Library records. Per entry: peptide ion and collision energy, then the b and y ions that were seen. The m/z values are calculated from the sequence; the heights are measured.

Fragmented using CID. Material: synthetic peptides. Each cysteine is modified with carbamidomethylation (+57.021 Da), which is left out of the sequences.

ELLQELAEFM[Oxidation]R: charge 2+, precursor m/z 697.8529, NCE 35
669.302 (100) [y_5+] 598.265 (84) [y_4+] 469.223 (56) [y_3+] 782.387 (46) [y_6+] 911.429 (44) [y_7+] 576.790 (31) [y_9++] 797.440 (25) [b_7+] 926.483 (22) [b_8+] 1039.488 (21) [y_8+] 726.403 (20) [b_6+]
613.319 (14) [b_5+] 322.154 (11) [y_2+] 520.247 (11) [y_8++] 484.277 (7) [b_4+] 1073.551 (7) [b_9+] 243.134 (6) [b_2+] 1152.572 (6) [y_9+] 1220.587 (5) [b_10+] 356.218 (5) [b_3+] 633.332 (3) [y_10++]
456.218 (1) [y_7++] 1265.656 (1) [y_10+] 335.155 (1) [y_5++]

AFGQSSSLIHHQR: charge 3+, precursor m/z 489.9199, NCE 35
625.323 (100) [y_11++] 532.783 (10) [y_9++] 219.113 (7) [b_2+] 596.813 (4) [y_10++] 698.858 (2) [y_12++] 404.193 (2) [b_4+] 445.751 (1) [y_7++] 577.295 (1) [y_4+] 440.236 (1) [y_3+] 276.134 (1) [b_3+]
402.235 (1) [y_6++] 289.151 (1) [y_4++] 303.178 (1) [y_2+] 578.257 (1) [b_6+] 690.379 (1) [y_5+] 345.693 (1) [y_5++] 514.762 (1) [b_10++] 175.119 (1) [y_1+] 647.320 (1) [b_12++] 778.373 (1) [b_8+]
803.464 (1) [y_6+] 890.495 (1) [y_7+] 977.528 (1) [y_8+] 891.457 (1) [b_9+] 152.092 (1) [y_2++] 1028.516 (1) [b_10+] 1064.560 (1) [y_9+] 489.267 (1) [y_8++]

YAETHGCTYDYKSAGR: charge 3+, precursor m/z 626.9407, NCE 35
707.812 (100) [y_12++] 341.188 (88) [y_6++] 390.210 (82) [y_4+] 758.336 (74) [y_13++] 822.857 (68) [y_14++] 639.283 (64) [y_11++] 1198.447 (43) [b_10+] 681.259 (26) [b_11++] 681.368 (26) [y_6+] 518.305 (25) [y_5+]
602.257 (21) [b_5+] 858.376 (19) [y_15++] 796.395 (19) [y_7+] 824.341 (17) [b_14++] 610.772 (15) [y_10++] 235.108 (13) [b_2+] 599.727 (12) [b_10++] 1361.510 (8) [b_11+] 364.150 (7) [b_3+] 303.178 (7) [y_3+]
920.357 (7) [b_8+] 480.233 (6) [y_8++] 819.309 (6) [b_7+] 530.757 (6) [y_9++] 398.701 (6) [y_7++] 465.198 (5) [b_4+] 1277.558 (5) [y_11+] 959.458 (5) [y_8+] 659.278 (4) [b_6+] 1060.506 (4) [y_9+]
1083.420 (4) [b_9+] 259.656 (3) [y_5++] 788.822 (3) [b_13++] 232.140 (2) [y_2+] 745.306 (2) [b_12++] 1220.536 (1) [y_10+] 460.682 (1) [b_8++] 410.158 (1) [b_7++] 330.143 (1) [b_6++] 1414.617 (1) [y_12+]
175.119 (1) [y_1+]

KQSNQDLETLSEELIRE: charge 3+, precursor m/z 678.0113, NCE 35
942.987 (100) [b_16++] 943.448 (100) [b_8+] 864.936 (28) [b_15++] 808.394 (17) [b_14++] 875.447 (11) [y_7+] 304.162 (9) [y_2+] 666.356 (9) [y_11++] 417.246 (9) [y_3+] 659.372 (9) [y_5+] 579.293 (8) [b_10++]
530.330 (7) [y_4+] 751.852 (5) [b_13++] 788.415 (4) [y_6+] 586.294 (4) [b_5+] 888.437 (3) [y_15++] 814.405 (3) [b_7+] 545.293 (3) [y_9++] 522.751 (3) [b_9++] 472.228 (3) [b_8++] 952.466 (2) [y_16++]
687.331 (2) [b_12++] 701.321 (2) [b_6+] 787.899 (2) [y_13++] 1044.496 (1) [b_9+] 1157.580 (1) [b_10+] 988.531 (1) [y_8+] 458.236 (1) [b_4+] 438.227 (1) [y_7++] 844.921 (1) [y_14++] 407.706 (1) [b_7++]
344.193 (1) [b_3+] 1089.579 (1) [y_9+] 351.164 (1) [b_6++] 330.190 (1) [y_5++] 1244.612 (1) [b_11+] 209.126 (1) [y_3++] 1218.621 (1) [y_10+] 257.161 (1) [b_2+] 1502.697 (1) [b_13+]

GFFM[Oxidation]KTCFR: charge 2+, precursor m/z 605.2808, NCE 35
503.236 (100) [y_7++] 583.266 (96) [y_4+] 711.361 (55) [y_5+] 482.218 (37) [y_3+] 352.166 (25) [b_3+] 429.702 (24) [y_6++] 858.396 (22) [y_6+] 499.201 (20) [b_4+] 576.770 (14) [y_8++] 1005.464 (11) [y_7+]
728.344 (10) [b_6+] 1035.443 (8) [b_8+] 627.296 (7) [b_5+] 322.187 (7) [y_2+] 205.097 (5) [b_2+] 888.374 (5) [b_7+] 356.184 (3) [y_5++] 175.119 (2) [y_1+] 292.136 (1) [y_4++]

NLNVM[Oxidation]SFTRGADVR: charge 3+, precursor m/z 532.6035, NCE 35
684.838 (100) [y_12++] 274.187 (20) [y_2+] 578.282 (11) [y_10++] 627.817 (11) [y_11++] 661.812 (11) [b_12++] 228.134 (10) [b_2+] 504.765 (5) [y_9++] 517.273 (4) [y_5+] 441.246 (4) [b_4+] 342.177 (2) [b_3+]
741.380 (2) [y_13++] 461.249 (2) [y_8++] 604.298 (2) [b_11++] 387.714 (1) [y_7++] 175.119 (1) [y_1+] 675.313 (1) [b_6+] 588.281 (1) [b_5+] 540.269 (1) [b_9++] 389.214 (1) [y_3+] 568.779 (1) [b_10++]
822.381 (1) [b_7+] 460.251 (1) [y_4+] 711.346 (1) [b_13++] 337.191 (1) [y_6++] 673.374 (1) [y_6+] 923.429 (1) [b_8+] 774.422 (1) [y_7+] 259.140 (1) [y_5++] 1079.530 (1) [b_9+] 195.111 (1) [y_3++]
921.490 (1) [y_8+] 1008.522 (1) [y_9+] 1155.557 (1) [y_10+]

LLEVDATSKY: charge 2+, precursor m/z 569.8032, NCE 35
912.431 (100) [y_8+] 957.525 (80) [b_9+] 479.266 (38) [b_9++] 783.388 (38) [y_7+] 684.320 (36) [y_6+] 227.175 (33) [b_2+] 182.081 (21) [y_1+] 356.218 (19) [b_3+] 829.430 (17) [b_8+] 455.286 (16) [b_4+]
641.350 (13) [b_6+] 498.256 (13) [y_4+] 397.208 (11) [y_3+] 742.398 (11) [b_7+] 310.176 (6) [y_2+] 1025.515 (5) [y_9+] 456.719 (5) [y_8++] 513.261 (2) [y_9++] 392.198 (1) [y_7++] 285.150 (1) [y_5++]

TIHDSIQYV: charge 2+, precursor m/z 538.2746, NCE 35
479.735 (100) [b_8++] 795.400 (73) [b_7+] 281.150 (50) [y_2+] 958.463 (14) [b_8+] 667.341 (10) [b_6+] 409.208 (6) [y_3+] 861.410 (2) [y_7+] 398.203 (2) [b_7++] 352.198 (2) [b_3+] 522.292 (1) [y_4+]
467.225 (1) [b_4+] 554.257 (1) [b_5+] 724.351 (1) [y_6+] 609.324 (1) [y_5+] 215.139 (1) [b_2+] 334.174 (1) [b_6++] 431.209 (1) [y_7++]

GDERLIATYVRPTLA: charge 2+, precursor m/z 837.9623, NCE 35
751.938 (100) [y_13++] 687.417 (8) [y_12++] 991.557 (2) [y_9+] 637.846 (2) [b_11++] 1217.725 (2) [y_11+] 793.438 (2) [b_14++] 1104.641 (1) [y_10+] 920.520 (1) [y_8+] 819.472 (1) [y_7+] 656.409 (1) [y_6+]
1118.584 (1) [b_10+] 684.367 (1) [b_6+] 557.341 (1) [y_5+] 401.239 (1) [y_4+] 458.199 (1) [b_4+] 736.896 (1) [b_13++] 1019.516 (1) [b_9+] 755.405 (1) [b_7+] 856.452 (1) [b_8+] 609.366 (1) [y_11++]
571.283 (1) [b_5+] 809.452 (1) [y_14++] 1274.685 (1) [b_11+] 552.824 (1) [y_10++] 496.282 (1) [y_9++] 410.240 (1) [y_7++] 510.261 (1) [b_9++] 302.098 (1) [b_3+] 1373.826 (1) [y_12+] 304.187 (1) [y_3+]
428.730 (1) [b_8++] 1371.738 (1) [b_12+] 1472.786 (1) [b_13+] 378.206 (1) [b_7++]

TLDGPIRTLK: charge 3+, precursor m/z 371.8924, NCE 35
450.269 (100) [y_8++] 392.756 (26) [y_7++] 215.139 (11) [b_2+] 506.811 (4) [y_9++] 330.166 (1) [b_3+] 364.245 (1) [y_6++] 753.425 (1) [b_7+] 147.113 (1) [y_1+] 484.240 (1) [b_5+] 484.282 (1) [b_9++]
361.245 (1) [y_3+] 517.346 (1) [y_4+] 259.176 (1) [y_4++] 427.740 (1) [b_8++] 260.197 (1) [y_2+] 377.216 (1) [b_7++] 387.187 (1) [b_4+] 630.430 (1) [y_5+] 727.482 (1) [y_6+] 854.473 (1) [b_8+]
784.504 (1) [y_7+] 597.324 (1) [b_6+] 181.126 (1) [y_3++]

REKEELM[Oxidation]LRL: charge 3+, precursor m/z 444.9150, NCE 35
401.287 (100) [y_3+] 548.323 (46) [y_4+] 393.211 (28) [b_6++] 661.407 (24) [y_5+] 414.246 (24) [b_3+] 336.669 (17) [b_5++] 395.728 (17) [y_6++] 288.203 (16) [y_2+] 286.151 (15) [b_2+] 331.207 (13) [y_5++]
672.331 (11) [b_5+] 272.148 (11) [b_4++] 543.289 (10) [b_4+] 132.102 (8) [y_1+] 524.297 (6) [y_8++] 790.449 (6) [y_6+] 466.729 (5) [b_7++] 523.271 (4) [b_8++] 601.322 (3) [b_9++] 274.665 (3) [y_4++]
588.818 (2) [y_9++] 201.147 (1) [y_3++] 207.627 (1) [b_3++] 785.415 (1) [b_6+] 460.250 (1) [y_7++] 1047.587 (1) [y_8+] 919.492 (1) [y_7+] 1176.629 (1) [y_9+]

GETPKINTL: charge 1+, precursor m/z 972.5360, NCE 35
685.424 (100) [y_6+] 626.351 (57) [b_6+] 786.472 (34) [y_7+] 841.441 (33) [b_8+] 740.394 (31) [b_7+] 588.372 (8) [y_5+] 513.267 (5) [b_5+] 460.277 (2) [y_4+] 385.172 (1) [b_4+] 915.515 (1) [y_8+]
288.119 (1) [b_3+]

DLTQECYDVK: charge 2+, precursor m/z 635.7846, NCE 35
521.729 (100) [y_8++] 813.345 (42) [y_6+] 1042.451 (34) [y_8+] 941.403 (31) [y_7+] 684.302 (30) [y_5+] 1124.456 (21) [b_9+] 587.267 (17) [b_5+] 330.166 (14) [b_3+] 1025.388 (13) [b_8+] 361.208 (12) [y_3+]
524.271 (11) [y_4+] 229.118 (10) [b_2+] 246.181 (9) [y_2+] 910.361 (8) [b_7+] 747.298 (6) [b_6+] 471.205 (5) [y_7++] 458.225 (4) [b_4+] 578.271 (3) [y_9++] 407.176 (1) [y_6++]

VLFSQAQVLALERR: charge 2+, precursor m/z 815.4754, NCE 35
709.399 (100) [y_12++] 331.220 (87) [y_2+] 1455.832 (80) [b_13+] 757.468 (54) [y_6+] 635.865 (52) [y_11++] 765.941 (35) [y_13++] 856.536 (31) [y_7+] 774.414 (31) [b_7+] 873.483 (31) [b_8+] 644.384 (30) [y_5+]
528.320 (26) [y_9++] 1055.632 (24) [y_9+] 1057.604 (23) [b_10+] 646.356 (21) [b_6+] 986.567 (21) [b_9+] 984.595 (21) [y_8+] 592.349 (18) [y_10++] 575.319 (16) [b_5+] 1299.731 (15) [b_12+] 1170.688 (14) [b_11+]
573.347 (13) [y_4+] 1270.723 (11) [y_11+] 360.228 (11) [b_3+] 1183.691 (8) [y_10+] 460.263 (8) [y_3+] 447.260 (7) [b_4+] 728.420 (7) [b_13++] 492.801 (6) [y_8++] 1417.791 (6) [y_12+] 1530.875 (1) [y_13+]